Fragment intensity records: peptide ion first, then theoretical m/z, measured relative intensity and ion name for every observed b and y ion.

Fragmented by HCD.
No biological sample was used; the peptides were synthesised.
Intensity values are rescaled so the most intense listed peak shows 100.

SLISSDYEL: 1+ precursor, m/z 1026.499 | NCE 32
201.12 100% = b2
261.14 5% = y2
314.21 42% = b3
401.24 21% = b4
424.21 5% = y3
603.30 17% = b6
766.36 5% = b7
826.38 3% = y7

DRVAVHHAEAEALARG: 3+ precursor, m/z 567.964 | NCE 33
232.14 2% = y2
272.14 3% = b2
303.18 3% = y3
339.69 5% = b6^2+
408.22 52% = b7^2+
408.71 19% = y8^2+
416.26 4% = y4
442.24 3% = b4
443.74 37% = b8^2+
444.23 15% = y9^2+
487.30 15% = y5
508.26 26% = b9^2+
512.76 57% = y10^2+
541.31 19% = b5
543.78 11% = b10^2+
581.29 6% = y11^2+
608.30 10% = b11^2+
616.34 12% = y6
630.83 2% = y12^2+
643.82 10% = b12^2+
666.34 4% = y13^2+
678.37 100% = b6
687.38 28% = y7
700.36 3% = b13^2+
715.88 4% = y14^2+
815.43 2% = b7
816.42 44% = y8
887.46 56% = y9
1024.52 7% = y10

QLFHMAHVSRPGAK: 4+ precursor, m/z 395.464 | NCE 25
147.11 13% = y1
284.50 20% = y8^3+
308.18 27% = y6^2+
351.86 33% = y10^3+
357.72 40% = y7^2+
372.22 13% = y4
397.55 100% = y11^3+
426.25 53% = y8^2+
446.57 73% = y12^3+
461.76 33% = y9^2+
478.25 27% = b13^3+
484.26 20% = y13^3+
527.28 47% = y10^2+
595.81 20% = y11^2+
615.36 33% = y6
714.43 20% = y7

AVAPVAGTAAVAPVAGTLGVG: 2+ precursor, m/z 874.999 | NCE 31
171.11 28% = b2
175.11 10% = y2
242.15 33% = b3
339.20 31% = b4
345.21 11% = y4
438.27 41% = b5
503.28 29% = y6
509.31 51% = b6
566.33 20% = b7
574.32 12% = y7
667.38 88% = b8
738.41 100% = b9
770.44 37% = y9
809.45 73% = b10
841.48 38% = y10
908.52 71% = b11
979.56 77% = b12
1175.68 14% = b14

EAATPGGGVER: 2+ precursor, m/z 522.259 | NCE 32
175.12 6% = y1
201.09 9% = b2
272.12 9% = b3
336.18 29% = y7^2+
373.17 6% = b4
386.70 5% = y8^2+
460.25 2% = y4
517.27 4% = y5
574.29 12% = y6
671.35 100% = y7
772.39 9% = y8
843.43 8% = y9

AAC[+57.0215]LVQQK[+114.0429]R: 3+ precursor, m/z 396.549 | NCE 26
143.08 43% = b2
175.12 30% = y1
303.11 46% = b3
337.19 6% = y4^2+
386.72 13% = y5^2+
416.20 27% = b4
417.26 30% = y2
443.27 8% = y6^2+
515.26 21% = b5
523.28 27% = y7^2+
545.32 78% = y3
558.80 9% = y8^2+
673.37 100% = y4
772.44 73% = y5
885.53 14% = y6

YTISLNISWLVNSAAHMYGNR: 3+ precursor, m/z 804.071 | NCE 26
175.12 11% = y1
265.12 40% = b2
465.23 9% = b4
560.75 6% = y10^2+
610.29 9% = y11^2+
640.29 3% = y5
666.83 9% = y12^2+
692.36 3% = b6
759.87 14% = y13^2+
777.35 9% = y6
805.45 3% = b7
848.38 6% = y7
859.93 29% = y15^2+
916.95 74% = y16^2+
973.49 31% = y17^2+
1006.45 6% = y9
1017.00 100% = y18^2+
1061.52 3% = b19^2+
1073.55 57% = y19^2+
1120.50 9% = y10
1124.07 9% = y20^2+
1219.56 11% = y11
1332.65 3% = y12

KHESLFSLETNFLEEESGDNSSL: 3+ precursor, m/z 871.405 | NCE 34
110.07 13% = immonium H
132.10 89% = y1
219.13 100% = y2
266.16 16% = b2
306.17 8% = y3
395.20 14% = b3
415.21 7% = b7^2+
471.76 8% = b8^2+
482.24 6% = b4
536.28 25% = b9^2+
586.80 12% = b10^2+
595.32 26% = b5
643.82 30% = b11^2+
717.36 47% = b12^2+
742.39 37% = b6
773.90 12% = b13^2+
829.42 29% = b7
838.42 12% = b14^2+
902.94 9% = b15^2+
942.50 27% = b8
967.46 5% = b16^2+
1071.55 21% = b9
1286.64 12% = b11

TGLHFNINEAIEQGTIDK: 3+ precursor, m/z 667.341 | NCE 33
147.11 31% = y1
159.08 11% = b2
262.14 31% = y2
375.22 11% = y3
409.22 15% = b4
449.23 22% = b8^2+
476.27 15% = y4
513.75 40% = b9^2+
533.29 50% = y5
549.27 13% = b10^2+
556.29 18% = b5
661.35 46% = y6
670.33 44% = b6
783.41 49% = b7
790.39 100% = y7
897.46 39% = b8
903.48 66% = y8
974.52 35% = y9
1026.50 35% = b9
1097.54 48% = b10
1103.56 5% = y10